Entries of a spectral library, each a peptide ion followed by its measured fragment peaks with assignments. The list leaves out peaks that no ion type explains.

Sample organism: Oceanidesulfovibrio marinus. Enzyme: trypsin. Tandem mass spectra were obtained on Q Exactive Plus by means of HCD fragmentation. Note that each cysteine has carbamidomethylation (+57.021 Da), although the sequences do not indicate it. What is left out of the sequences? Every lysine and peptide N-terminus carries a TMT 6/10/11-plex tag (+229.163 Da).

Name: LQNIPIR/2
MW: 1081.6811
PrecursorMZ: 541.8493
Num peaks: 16
112.087 9 imm R-NH3
157.108 6 y1-H2O
158.092 15 y1-NH3
175.119 100 y1
230.170 76 whole tag
315.259 15 a1
343.253 26 b1
368.228 33 y3-NH3
385.255 10 y3
471.312 50 b2
533.335 6 prec-NH3++
585.354 33 b3
670.445 13 a4
698.440 38 b4
740.444 12 y6
908.582 8 b6
Reliability: 90%

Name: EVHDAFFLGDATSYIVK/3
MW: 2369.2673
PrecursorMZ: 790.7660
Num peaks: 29
110.072 14 imm H
120.081 19 imm F
136.075 13 imm Y
230.170 26 whole tag
355.687 29 b4++
376.275 82 y1
391.205 84 b5++
458.282 7 b2
464.740 100 b6++
475.344 72 y2
538.274 58 b7++
588.428 51 y3
594.816 18 b8++
623.326 8 b9++
680.840 63 b10++
710.367 12 b4
716.358 23 b11++
751.493 29 y4
757.876 10 b12-H2O++
766.882 7 b12++
781.404 13 b5
801.393 6 b13-H2O++
801.895 7 b13-H2O++ isotope
838.524 33 y5
928.471 18 b6
939.570 21 y6
1010.605 7 y7
1075.542 12 b7
1182.657 17 y9
Reliability: 99%